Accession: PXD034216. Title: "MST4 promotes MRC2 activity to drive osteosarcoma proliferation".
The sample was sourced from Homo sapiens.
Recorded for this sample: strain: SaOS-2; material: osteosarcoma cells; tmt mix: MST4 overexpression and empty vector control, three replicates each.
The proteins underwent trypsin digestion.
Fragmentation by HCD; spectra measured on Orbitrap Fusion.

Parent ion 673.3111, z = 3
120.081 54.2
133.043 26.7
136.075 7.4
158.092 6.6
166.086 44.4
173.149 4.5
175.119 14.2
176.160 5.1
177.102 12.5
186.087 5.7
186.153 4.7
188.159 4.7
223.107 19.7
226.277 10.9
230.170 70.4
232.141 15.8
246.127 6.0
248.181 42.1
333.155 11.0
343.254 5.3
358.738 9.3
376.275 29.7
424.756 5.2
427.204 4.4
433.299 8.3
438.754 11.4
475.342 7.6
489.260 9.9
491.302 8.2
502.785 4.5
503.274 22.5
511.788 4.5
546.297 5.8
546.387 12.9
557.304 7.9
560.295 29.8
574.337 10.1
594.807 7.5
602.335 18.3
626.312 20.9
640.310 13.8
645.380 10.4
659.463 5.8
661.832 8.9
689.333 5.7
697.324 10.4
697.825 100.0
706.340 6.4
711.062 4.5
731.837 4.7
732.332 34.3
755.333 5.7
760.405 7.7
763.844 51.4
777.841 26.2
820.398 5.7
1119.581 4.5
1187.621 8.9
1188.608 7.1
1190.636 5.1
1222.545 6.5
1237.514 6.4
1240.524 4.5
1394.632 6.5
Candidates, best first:
1. [TMT6plex]-K[TMT6plex]EC[Carbamidomethyl]ENC[Carbamidomethyl]DC[Carbamidomethyl]LQGF (confidence 0.99)
Calculated monoisotopic mass: 2016.9109 Da
Precursor error: +0.3 ppm
Matched intensity: 47%
Bonds covered: 9 of 11
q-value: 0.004
Protein match: Tubulin beta-3 chain (TUBB3, Q13509)
Position in protein: 122-133
Order not fixed by the main ion series: K1-E2, L9-Q10
Fragment ions:
imm F: 120.08
imm C(cam): 133.04
y(1): 166.09
y(2): 223.11
tag ion: 230.17
y(3)-18: 333.16
b(2)^2: 358.74
b(3)^2: 438.75
b(4)^2: 503.27
b(5)^2: 560.30
b(6)^2: 640.31
b(7)^2: 697.83
b(8)^2: 777.84
b(5): 1119.58
b(7): 1394.63